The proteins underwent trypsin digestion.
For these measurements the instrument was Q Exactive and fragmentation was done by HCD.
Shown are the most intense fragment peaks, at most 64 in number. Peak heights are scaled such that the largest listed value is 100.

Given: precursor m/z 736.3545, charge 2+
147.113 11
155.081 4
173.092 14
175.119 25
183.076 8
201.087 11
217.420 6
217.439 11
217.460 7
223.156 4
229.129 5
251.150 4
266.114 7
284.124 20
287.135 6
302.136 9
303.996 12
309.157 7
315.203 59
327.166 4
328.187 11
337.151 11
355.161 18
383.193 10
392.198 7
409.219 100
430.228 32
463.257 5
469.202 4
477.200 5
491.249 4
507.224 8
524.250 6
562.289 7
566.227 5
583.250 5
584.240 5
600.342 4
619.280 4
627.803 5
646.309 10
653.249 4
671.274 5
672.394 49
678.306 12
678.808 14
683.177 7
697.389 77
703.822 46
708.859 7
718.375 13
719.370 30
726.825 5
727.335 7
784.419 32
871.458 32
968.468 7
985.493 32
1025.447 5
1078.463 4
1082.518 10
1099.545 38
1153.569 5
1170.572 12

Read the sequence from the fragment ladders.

In neutral form, the 2+ precursor at m/z 736.3545 has a mass of 1470.694 Da.

y ions read from the C-terminal end; the starting point is water plus a proton (19.018):
y1 147.113: +128.095 = K
y3 315.203: +168.090 = a gap, perhaps A + P
y4 430.228: +115.025 = D
y6 600.342: +170.114 = a gap, perhaps A + V, or G + L/I
y7 697.389: +97.047 = P
y8 784.419: +87.030 = S
y9 871.458: +87.039 = S
y10 985.493: +114.035 = N
y11 1099.545: +114.052 = N
y12 1170.572: +71.027 = A
The whole peptide (MH+) lies 301.13 above the last y ion, matching a gap, left open

b series from the N-terminal end, starting value H+ (1.007):
b2 201.087: +200.080 = a gap, perhaps A + E
b3 302.136: +101.049 = T

Together the steps give [200.080 Da]TANNSSP[170.114 Da]D[168.090 Da]K, with each open stretch written as its mass.

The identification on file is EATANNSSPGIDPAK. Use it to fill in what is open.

The gap of 200.080 is EA, calculated 200.080.
The gap of 170.114 is GI, calculated 170.106.
The gap of 168.090 is PA, calculated 168.090.
Whole peptide: calculated 1470.695 Da, measured 1470.694.

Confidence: almost certain
What each peak is:
* 147.113 = y(1)
* 155.081 = int PG
* 173.092 = a(2)
* 183.076 = b(2)-18
* 201.087 = b(2)
* 284.124 = b(3)-18
* 287.135 = int TAN
* 302.136 = b(3)
* 315.203 = y(3)
* 355.161 = b(4)-18
* 383.193 = int PGID
* 430.228 = y(4)
* 469.202 = b(5)-18
* 583.250 = b(6)-18
* 584.240 = b(6)-17
* 600.342 = y(6)
* 627.803 = y(13)-17(2+)
* 671.274 = b(7)-17
* 697.389 = y(7)
* 784.419 = y(8)
* 871.458 = y(9)
* 968.468 = y(10)-17
* 985.493 = y(10)
* 1025.447 = b(11)-17
* 1082.518 = y(11)-17
* 1099.545 = y(11)
* 1153.569 = y(12)-17
* 1170.572 = y(12)